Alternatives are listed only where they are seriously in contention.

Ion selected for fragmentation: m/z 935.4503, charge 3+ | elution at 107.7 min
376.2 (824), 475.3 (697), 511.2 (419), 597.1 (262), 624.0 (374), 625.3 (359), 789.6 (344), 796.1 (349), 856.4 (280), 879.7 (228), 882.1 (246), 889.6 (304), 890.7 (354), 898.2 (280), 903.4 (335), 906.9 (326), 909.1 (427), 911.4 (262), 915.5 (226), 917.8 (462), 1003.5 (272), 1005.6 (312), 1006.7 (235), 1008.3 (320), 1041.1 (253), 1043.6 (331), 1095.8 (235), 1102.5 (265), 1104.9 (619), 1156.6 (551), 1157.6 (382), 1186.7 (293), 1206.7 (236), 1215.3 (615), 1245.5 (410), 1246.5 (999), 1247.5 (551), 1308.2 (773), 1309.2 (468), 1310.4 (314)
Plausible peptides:
1. (ac)-M(ox)EDYQATEETAFVVDEVSNIVK(tmt) (0.90)
Modified residues: acetylation on the N-terminus, oxidation on M1 and a TMT 6/10/11-plex tag on K22
Molecular formula: C119[13C]4H191N26[15N]O45S
Calculated mass: 2803.3313 Da
Intensity explained: 35%
Backbone bonds with an ion: 6 of 21
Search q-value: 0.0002
From protein: Dynein light chain Tctex-type 1 (DYNLT1, A0A8D1DGZ3)
Location: 1-22
Peak labels:
376.2: y1
475.3: y2
597.1: b4
789.6: y5
796.1: b6
1008.3: b17++ or b8-H2O
1095.8: y18-H2O++
1104.9: y18++
1156.6: b20-H2O++
1215.3: b21++
1308.2: y21++

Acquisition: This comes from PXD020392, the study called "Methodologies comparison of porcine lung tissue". Sample source (organism): Sus scrofa domesticus. Conditions of this sample: material: lung tissue; tmt mix: control and hydrogen sulfide inhalation lung samples; fraction: fraction 4. Proteolytic enzyme: trypsin. Setup: Orbitrap Fusion Lumos, CID. Low-resolution MS/MS; allow 0.5 m/z on fragment masses.